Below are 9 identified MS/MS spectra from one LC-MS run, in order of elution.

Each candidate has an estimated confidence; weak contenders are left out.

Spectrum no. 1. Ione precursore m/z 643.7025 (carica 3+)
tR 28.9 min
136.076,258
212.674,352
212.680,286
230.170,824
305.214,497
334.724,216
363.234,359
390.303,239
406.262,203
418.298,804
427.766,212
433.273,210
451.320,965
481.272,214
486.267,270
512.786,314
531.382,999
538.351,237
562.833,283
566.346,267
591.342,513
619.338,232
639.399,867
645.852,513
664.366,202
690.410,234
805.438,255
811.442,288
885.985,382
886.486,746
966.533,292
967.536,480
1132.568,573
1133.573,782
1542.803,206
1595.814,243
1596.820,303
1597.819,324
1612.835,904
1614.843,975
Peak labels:
| m/z | ion |
|---|---|
| 451.320 | y1 +K[TMTpro] |
| 538.351 | y2 +S |
| 639.399 | y3 +T |
| 562.833 | y7++ |
| 406.262 | b1 +[TMTpro]-T |
| 591.342 | b4 +GGA |
| 690.410 | b5 +V |
| 805.438 | b6 +D |
| 481.272 | b7++ +R |
| 645.852 | b10++ +LTD |
| 486.267 | int(DRLT) |
| 305.214 | whole tag |
Candidate peptides: {"[TMTpro]-TGGAVDRLTDTSK[TMTpro]": "99%"}
Chemical formula: C69[13C]14H143N19[15N]4O28
Error: +1.7 ppm
Cleavages seen: 8 of 12
Measured neutral mass: 1928.086 Da

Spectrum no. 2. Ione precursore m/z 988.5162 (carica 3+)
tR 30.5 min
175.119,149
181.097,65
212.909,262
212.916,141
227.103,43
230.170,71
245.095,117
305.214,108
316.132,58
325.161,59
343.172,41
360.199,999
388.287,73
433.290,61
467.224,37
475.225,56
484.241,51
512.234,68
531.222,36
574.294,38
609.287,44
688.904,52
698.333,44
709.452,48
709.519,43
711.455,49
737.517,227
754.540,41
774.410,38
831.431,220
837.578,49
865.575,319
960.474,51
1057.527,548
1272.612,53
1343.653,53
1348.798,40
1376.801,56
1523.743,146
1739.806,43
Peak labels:
| m/z | ion |
|---|---|
| 175.119 | y1 +R |
| 360.199 | y3 +GQ |
| 475.225 | y4 +D |
| 574.294 | y5 +V |
| 774.410 | y7 +SL |
| 831.431 | y8 +G |
| 960.474 | y9 +E |
| 1057.527 | y10 +P |
| 1272.612 | y12 +SQ |
| 1343.653 | y13 +A |
| 737.517 | b1 +[TMTpro]-K[TMTpro] |
| 865.575 | b2 +Q |
| 433.290 | b2++ |
| 1376.801 | b7 |
| 688.904 | b7++ |
| 343.172 | y3-NH3 |
| 1523.743 | y15-CH4SO |
| 709.519 | a1 |
| 837.578 | a2 |
| 1348.798 | a7 |
| 227.103 | int(EP) |
| 245.095 | int(PM[Oxidation]) |
| 316.132 | int(PM[Oxidation]A) |
| 484.241 | int(PEGSL) |
| 512.234 | int(PPTSE) |
| 531.222 | int(PM[Oxidation]ASQ) |
| 609.287 | int(PPTSEP) |
| 305.214 | whole tag |
Candidate peptides: {"[TMTpro]-K[TMTpro]QPPTSEPM[Oxidation]ASQPEGSLVDGQR": "99%"}
Chemical formula: C113[13C]14H209N31[15N]4O43S
Error: -1.6 ppm
Cleavages seen: 13 of 21
Measured neutral mass: 2962.527 Da

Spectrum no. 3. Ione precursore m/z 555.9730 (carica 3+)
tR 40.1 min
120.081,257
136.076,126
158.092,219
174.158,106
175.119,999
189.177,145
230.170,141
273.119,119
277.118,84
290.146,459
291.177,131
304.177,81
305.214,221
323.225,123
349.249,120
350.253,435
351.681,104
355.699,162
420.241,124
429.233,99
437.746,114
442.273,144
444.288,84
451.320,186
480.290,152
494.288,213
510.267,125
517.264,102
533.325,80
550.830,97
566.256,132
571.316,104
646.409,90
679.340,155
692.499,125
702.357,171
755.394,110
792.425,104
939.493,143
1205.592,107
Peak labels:
| m/z | ion |
|---|---|
| 175.119 | y1 +R |
| 290.146 | y2 +D |
| 566.256 | y4 +FE |
| 679.340 | y5 +I |
| 792.425 | y6 +L |
| 939.493 | y7 +F |
| 1205.592 | y9 +HE |
| 437.746 | b4++ |
| 494.288 | b5++ +L |
| 550.830 | b6++ +I |
| 158.092 | y1-NH3 |
| 273.119 | y2-NH3 |
| 291.177 | b2-NH3++ |
| 355.699 | b3-NH3++ |
| 429.233 | b4-NH3++ |
| 277.118 | int(EF) |
| 120.081 | imm F |
| 305.214 | whole tag |
Candidate peptides: {"[TMTpro]-RHEFLIFEDR": "99%"}
Chemical formula: C70[13C]7H117N19[15N]2O20
Error: +0.7 ppm
Cleavages seen: 7 of 9
Measured neutral mass: 1664.897 Da

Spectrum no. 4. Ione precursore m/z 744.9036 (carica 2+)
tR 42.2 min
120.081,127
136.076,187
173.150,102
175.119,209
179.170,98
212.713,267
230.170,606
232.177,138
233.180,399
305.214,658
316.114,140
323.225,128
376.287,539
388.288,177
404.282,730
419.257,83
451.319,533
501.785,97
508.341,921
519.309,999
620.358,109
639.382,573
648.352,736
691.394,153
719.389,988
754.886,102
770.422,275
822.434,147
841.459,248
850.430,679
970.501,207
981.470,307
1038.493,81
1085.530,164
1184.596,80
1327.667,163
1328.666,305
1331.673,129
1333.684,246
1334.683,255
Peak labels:
| m/z | ion |
|---|---|
| 451.319 | y1 +K[TMTpro] |
| 508.341 | y2 +G |
| 639.382 | y3 +M |
| 770.422 | y4 +M |
| 841.459 | y5 +A |
| 970.501 | y6 +E |
| 1085.530 | y7 +D |
| 404.282 | b1 +[TMTpro]-V |
| 519.309 | b2 +D |
| 648.352 | b3 +E |
| 719.389 | b4 +A |
| 850.430 | b5 +M |
| 981.470 | b6 +M |
| 1038.493 | b7 +G |
| 376.287 | a1 |
| 620.358 | a3 |
| 691.394 | a4 |
| 822.434 | a5 |
| 316.114 | int(DEA) |
| 305.214 | whole tag |
Candidate peptides: {"[TMTpro]-VDEAMMGK[TMTpro]": "99%"}
Chemical formula: C51[13C]14H111N11[15N]4O19S2
Error: -3.1 ppm
Cleavages seen: 7 of 7
Measured neutral mass: 1487.793 Da

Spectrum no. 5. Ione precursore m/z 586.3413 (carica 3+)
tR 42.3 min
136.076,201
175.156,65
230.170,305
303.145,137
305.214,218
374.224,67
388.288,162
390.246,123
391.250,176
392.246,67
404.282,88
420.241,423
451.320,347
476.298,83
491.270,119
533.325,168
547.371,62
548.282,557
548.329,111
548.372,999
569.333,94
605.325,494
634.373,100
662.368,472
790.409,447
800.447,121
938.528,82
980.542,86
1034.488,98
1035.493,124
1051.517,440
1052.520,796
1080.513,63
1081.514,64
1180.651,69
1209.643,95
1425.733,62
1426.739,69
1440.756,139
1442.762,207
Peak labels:
| m/z | ion |
|---|---|
| 451.320 | y1 +K[TMTpro] |
| 548.372 | y2 +P |
| 548.329 | y6++ |
| 420.241 | b1 +[TMTpro]-D |
| 533.325 | b2 +L |
| 662.368 | b3 +E |
| 491.270 | b5++ +YR |
| 1209.643 | b7 +LD |
| 605.325 | b7++ |
| 392.246 | a1 |
| 634.373 | a3 |
| 548.282 | int(YRLD) |
| 136.076 | imm Y |
| 305.214 | whole tag |
Candidate peptides: {"[TMTpro]-DLEYRLDPK[TMTpro]": "99%"}
Chemical formula: C67[13C]14H131N15[15N]4O23
Error: +0.3 ppm
Cleavages seen: 6 of 8
Measured neutral mass: 1756.002 Da

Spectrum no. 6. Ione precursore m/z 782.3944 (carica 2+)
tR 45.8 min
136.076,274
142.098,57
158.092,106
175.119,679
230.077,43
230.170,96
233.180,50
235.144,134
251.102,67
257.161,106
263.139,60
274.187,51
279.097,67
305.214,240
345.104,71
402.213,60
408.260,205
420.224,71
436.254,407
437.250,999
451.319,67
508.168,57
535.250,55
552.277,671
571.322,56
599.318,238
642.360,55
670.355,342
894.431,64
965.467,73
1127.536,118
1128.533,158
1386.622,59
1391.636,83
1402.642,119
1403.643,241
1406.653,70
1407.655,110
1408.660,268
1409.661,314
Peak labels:
| m/z | ion |
|---|---|
| 175.119 | y1 +R |
| 274.187 | y2 +V |
| 437.250 | y3 +Y |
| 552.277 | y4 +D |
| 894.431 | y8 |
| 965.467 | y9 +A |
| 1128.533 | y10 +Y |
| 436.254 | b1 +[TMTpro]-M |
| 599.318 | b2 +Y |
| 670.355 | b3 +A |
| 1127.536 | b8 |
| 158.092 | y1-NH3 |
| 257.161 | y2-NH3 |
| 420.224 | y3-NH3 |
| 535.250 | y4-NH3 |
| 408.260 | a1 |
| 571.322 | a2 |
| 642.360 | a3 |
| 230.077 | int(GGD) |
| 235.144 | int(YV-CO) |
| 251.102 | int(DY-CO) |
| 263.139 | int(YV) |
| 279.097 | int(DY) |
| 345.104 | int(GGDD) |
| 136.076 | imm Y |
| 305.214 | whole tag |
Candidate peptides: {"[TMTpro]-MYAIGGDDYVR": "99%"}
Chemical formula: C63[13C]7H107N15[15N]2O21S
Error: +1.2 ppm
Cleavages seen: 7 of 10
Measured neutral mass: 1562.774 Da

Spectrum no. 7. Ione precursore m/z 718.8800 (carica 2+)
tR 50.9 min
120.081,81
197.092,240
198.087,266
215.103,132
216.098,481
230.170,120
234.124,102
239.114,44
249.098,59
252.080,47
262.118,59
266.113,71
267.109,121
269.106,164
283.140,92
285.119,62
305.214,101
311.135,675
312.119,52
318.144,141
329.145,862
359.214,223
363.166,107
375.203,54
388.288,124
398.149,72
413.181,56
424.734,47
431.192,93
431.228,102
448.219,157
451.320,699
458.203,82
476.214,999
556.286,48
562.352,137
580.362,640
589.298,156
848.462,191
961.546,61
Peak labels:
| m/z | ion |
|---|---|
| 451.320 | y1 +K[TMTpro] |
| 580.362 | y2 +E |
| 848.462 | y4 +MH |
| 424.734 | y4++ |
| 961.546 | y5 +L |
| 215.103 | b2 +[Acetyl]-AT |
| 329.145 | b3 +N |
| 476.214 | b4 +F |
| 589.298 | b5 +L |
| 562.352 | y2-H2O |
| 197.092 | b2-H2O |
| 311.135 | b3-H2O |
| 312.119 | b3-NH3 |
| 458.203 | b4-H2O |
| 448.219 | a4 |
| 198.087 | int(TN-H2O) |
| 216.098 | int(TN) |
| 234.124 | int(NF-CO) |
| 239.114 | int(HE-CO) |
| 249.098 | int(HE-H2O) |
| 262.118 | int(NF) |
| 267.109 | int(HE) |
| 269.106 | int(MH) |
| 363.166 | int(TNF) |
| 375.203 | int(NFL) |
| 398.149 | int(MHE) |
| 120.081 | imm F |
| 305.214 | whole tag |
Candidate peptides: {"[Acetyl]-ATNFLMHEK[TMTpro]": "99%"}
Chemical formula: C58[13C]7H102N14[15N]2O18S
Error: +0.0 ppm
Cleavages seen: 6 of 8
Measured neutral mass: 1435.745 Da

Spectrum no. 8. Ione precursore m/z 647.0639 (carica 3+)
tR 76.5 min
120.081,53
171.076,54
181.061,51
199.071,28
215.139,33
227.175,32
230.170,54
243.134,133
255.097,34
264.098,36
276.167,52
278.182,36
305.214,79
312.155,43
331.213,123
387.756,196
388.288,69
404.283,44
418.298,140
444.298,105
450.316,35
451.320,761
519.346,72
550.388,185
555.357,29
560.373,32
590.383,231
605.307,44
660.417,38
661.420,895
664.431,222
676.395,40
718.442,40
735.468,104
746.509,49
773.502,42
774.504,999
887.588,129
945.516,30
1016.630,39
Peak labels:
| m/z | ion |
|---|---|
| 451.320 | y1 +K[TMTpro] |
| 550.388 | y2 +V |
| 664.431 | y3 +N |
| 735.468 | y4 +A |
| 418.298 | b1 +[TMTpro]-L |
| 519.346 | b2 +T |
| 590.383 | b3 +A |
| 661.420 | b4 +A |
| 774.504 | b5 +L |
| 887.588 | b6 +L |
| 1016.630 | b7 +E |
| 718.442 | y4-NH3 |
| 746.509 | a5 |
| 215.139 | int(LE-CO) |
| 227.175 | int(LL) |
| 243.134 | int(LE) |
| 305.214 | whole tag |
Candidate peptides: {"[TMTpro]-LTAALLESTANVK[TMTpro]": "99%"}
Chemical formula: C74[13C]14H153N17[15N]4O26
Error: +2.7 ppm
Cleavages seen: 11 of 12
Measured neutral mass: 1938.170 Da

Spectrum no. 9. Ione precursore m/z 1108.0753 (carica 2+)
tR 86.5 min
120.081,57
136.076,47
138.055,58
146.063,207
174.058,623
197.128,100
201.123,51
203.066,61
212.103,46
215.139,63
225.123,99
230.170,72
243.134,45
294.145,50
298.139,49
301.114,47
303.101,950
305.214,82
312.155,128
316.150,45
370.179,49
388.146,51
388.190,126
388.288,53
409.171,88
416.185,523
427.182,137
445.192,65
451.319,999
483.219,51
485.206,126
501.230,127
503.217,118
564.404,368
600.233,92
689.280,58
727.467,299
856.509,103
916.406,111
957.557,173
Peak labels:
| m/z | ion |
|---|---|
| 451.319 | y1 +K[TMTpro] |
| 564.404 | y2 +L |
| 727.467 | y3 +Y |
| 856.509 | y4 +E |
| 957.557 | y5 +T |
| 174.058 | b1 +[Acetyl]-M |
| 303.101 | b2 +E |
| 416.185 | b3 +L |
| 503.217 | b4 +S |
| 689.280 | b6 +DA |
| 916.406 | b8 +NL |
| 485.206 | b4-H2O |
| 600.233 | b5-H2O |
| 146.063 | a1 |
| 388.190 | a3 |
| 197.128 | int(TL-H2O) |
| 201.123 | int(LS) |
| 203.066 | int(SD) |
| 215.139 | int(TL) |
| 225.123 | int(EL-H2O) |
| 243.134 | int(EL) |
| 298.139 | int(LSD-H2O) |
| 301.114 | int(DAN) |
| 316.150 | int(LSD) |
| 388.146 | int(SDAN) |
| 445.192 | int(ELSD) |
| 136.076 | imm Y |
| 305.214 | whole tag |
Candidate peptides: {"[Acetyl]-MELSDANLQTLTEYLK[TMTpro]": "99%"}
Chemical formula: C91[13C]7H160N20[15N]2O33S
Error: -2.4 ppm
Cleavages seen: 11 of 15
Measured neutral mass: 2214.136 Da

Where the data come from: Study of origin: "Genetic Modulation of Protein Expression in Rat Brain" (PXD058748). Sample origin: Rattus norvegicus. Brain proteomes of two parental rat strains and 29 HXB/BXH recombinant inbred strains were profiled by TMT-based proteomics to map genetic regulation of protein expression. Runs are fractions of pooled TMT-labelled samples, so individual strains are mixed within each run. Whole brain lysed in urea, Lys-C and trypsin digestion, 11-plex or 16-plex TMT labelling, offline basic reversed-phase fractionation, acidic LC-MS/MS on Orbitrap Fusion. Sample conditions: material: whole brain. Digestion was done with trypsin. Instrument used: Orbitrap Fusion. Fragmentation used: HCD.